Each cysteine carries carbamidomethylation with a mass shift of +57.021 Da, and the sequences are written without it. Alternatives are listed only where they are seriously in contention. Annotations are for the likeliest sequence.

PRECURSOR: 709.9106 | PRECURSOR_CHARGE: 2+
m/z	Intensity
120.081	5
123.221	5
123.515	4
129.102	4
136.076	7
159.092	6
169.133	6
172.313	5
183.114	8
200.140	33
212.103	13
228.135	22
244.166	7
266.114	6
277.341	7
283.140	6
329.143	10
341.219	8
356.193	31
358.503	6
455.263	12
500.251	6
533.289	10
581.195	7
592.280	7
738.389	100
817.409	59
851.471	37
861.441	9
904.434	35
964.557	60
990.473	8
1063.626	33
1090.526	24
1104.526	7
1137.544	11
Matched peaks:
129.102,y1-18
200.140,a2
228.135,b2
341.219,internal LQV
356.193,b3
455.263,b4
592.280,internal PSQAAH
738.389,y7
851.471,y8
964.557,y9
1063.626,y10
Possible identities:
1. NLQVLLPSQAAHK | 90%
Modified residues: none
Chemical formula: C63H107N19O18
Precursor error: +1.8 ppm
Share of listed intensity explained: 56%
Bond coverage: 5 of 12
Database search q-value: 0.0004
Organism: Trichoplusia ni

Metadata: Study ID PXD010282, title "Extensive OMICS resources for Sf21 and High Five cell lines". The study covers Spodoptera frugiperda and Trichoplusia ni. The sample: strain: High Five; material: cells; extract: tryptic peptides, high pH reversed-phase prefractionated; method: MaxQuant Andromeda peak list, HCD FTMS. Digestion was done with trypsin. Fragment peaks have been charge-reduced to 1+ wherever their charge could be determined.